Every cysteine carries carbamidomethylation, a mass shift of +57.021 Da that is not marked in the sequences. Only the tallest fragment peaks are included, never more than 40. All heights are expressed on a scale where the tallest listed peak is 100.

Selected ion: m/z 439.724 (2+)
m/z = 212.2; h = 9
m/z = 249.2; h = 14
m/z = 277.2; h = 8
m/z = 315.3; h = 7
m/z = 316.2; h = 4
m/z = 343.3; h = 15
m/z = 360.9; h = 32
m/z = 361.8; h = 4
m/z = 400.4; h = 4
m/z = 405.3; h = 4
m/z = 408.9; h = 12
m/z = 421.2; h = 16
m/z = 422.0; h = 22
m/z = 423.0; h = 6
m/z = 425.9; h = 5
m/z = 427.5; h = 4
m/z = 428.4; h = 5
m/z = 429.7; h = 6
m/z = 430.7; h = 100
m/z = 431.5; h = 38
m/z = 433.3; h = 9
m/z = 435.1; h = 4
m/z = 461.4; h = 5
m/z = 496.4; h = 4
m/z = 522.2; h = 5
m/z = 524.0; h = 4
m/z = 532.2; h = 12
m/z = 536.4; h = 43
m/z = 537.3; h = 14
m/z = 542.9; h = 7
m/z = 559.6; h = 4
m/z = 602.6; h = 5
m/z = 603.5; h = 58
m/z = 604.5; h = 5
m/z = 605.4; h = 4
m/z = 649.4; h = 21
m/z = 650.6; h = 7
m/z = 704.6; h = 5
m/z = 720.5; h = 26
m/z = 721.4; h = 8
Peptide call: GTAIDM(ox)VR, 0.99
Formula: C35H63N11O13S | Theoretical neutral mass: 877.4328 Da | Explained intensity: 52% | Backbone bonds with an ion: 5 of 7 | Source protein: Chalcone isomerase domain-containing protein (SELMODRAFT_428339, D8T2I6) | Residues: 178-185 | Neutral mass: 877.433 Da | Residues the ladder does not order: G1-T2, V7-R8
Fragment matches: y3 421.2; y4 536.4; y5 649.4; y6 720.5; y6 2+ 360.9; b4 343.3; b6 605.4; b3-H2O 212.2; a4 315.3; precursor-H2O 2+ 430.7; y4 iso1 537.3; y6 iso1 721.4

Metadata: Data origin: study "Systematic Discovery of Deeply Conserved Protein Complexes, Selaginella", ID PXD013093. Biological source: Selaginella moellendorffii. Sample conditions: run type: fraction series; material: green tissue; extract: native protein extract, size exclusion chromatography; fraction: SEC fraction 33. The digestion used trypsin. Data were collected on Orbitrap Fusion Lumos. Fragment masses are of low resolution, good to about 0.5 m/z.